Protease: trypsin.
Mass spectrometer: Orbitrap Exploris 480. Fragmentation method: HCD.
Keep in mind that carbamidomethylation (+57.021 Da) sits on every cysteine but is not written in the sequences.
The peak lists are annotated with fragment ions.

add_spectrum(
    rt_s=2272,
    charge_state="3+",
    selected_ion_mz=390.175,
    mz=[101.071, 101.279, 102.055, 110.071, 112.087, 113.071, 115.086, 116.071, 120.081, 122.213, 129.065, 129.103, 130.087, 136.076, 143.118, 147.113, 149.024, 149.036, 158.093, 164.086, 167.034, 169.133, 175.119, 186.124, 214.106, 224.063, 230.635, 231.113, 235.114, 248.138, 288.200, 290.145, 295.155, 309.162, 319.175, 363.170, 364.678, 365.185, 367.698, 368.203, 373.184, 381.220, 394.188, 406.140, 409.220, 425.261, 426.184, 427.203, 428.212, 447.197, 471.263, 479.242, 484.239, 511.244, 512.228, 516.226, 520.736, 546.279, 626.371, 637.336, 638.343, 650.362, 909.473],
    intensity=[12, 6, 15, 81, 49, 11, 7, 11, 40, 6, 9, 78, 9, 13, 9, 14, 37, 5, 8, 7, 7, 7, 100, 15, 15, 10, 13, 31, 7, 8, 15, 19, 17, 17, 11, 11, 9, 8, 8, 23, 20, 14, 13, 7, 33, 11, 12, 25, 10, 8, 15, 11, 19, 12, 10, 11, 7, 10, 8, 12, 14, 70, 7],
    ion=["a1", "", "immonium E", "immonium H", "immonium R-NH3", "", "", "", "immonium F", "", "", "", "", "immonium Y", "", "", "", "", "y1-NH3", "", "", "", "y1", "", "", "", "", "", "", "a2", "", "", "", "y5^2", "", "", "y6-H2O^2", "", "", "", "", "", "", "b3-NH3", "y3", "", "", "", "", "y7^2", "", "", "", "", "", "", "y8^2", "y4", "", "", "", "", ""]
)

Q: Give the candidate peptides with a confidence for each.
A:
1) QFM[+15.9949]EAHYAR	very likely

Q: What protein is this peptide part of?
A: DUF1579 domain-containing protein (RL1305, Q1MJQ8, Rhizobium johnstonii), residues 144 to 152 (other genes whose proteins hold it: 16).

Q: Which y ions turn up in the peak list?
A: y1, y3, y4, y5, y7 and y8.

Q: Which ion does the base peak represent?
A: m/z 175.119 is labelled y1, which refers to the last residue (R), charge 1+.

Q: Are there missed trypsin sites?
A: No, none.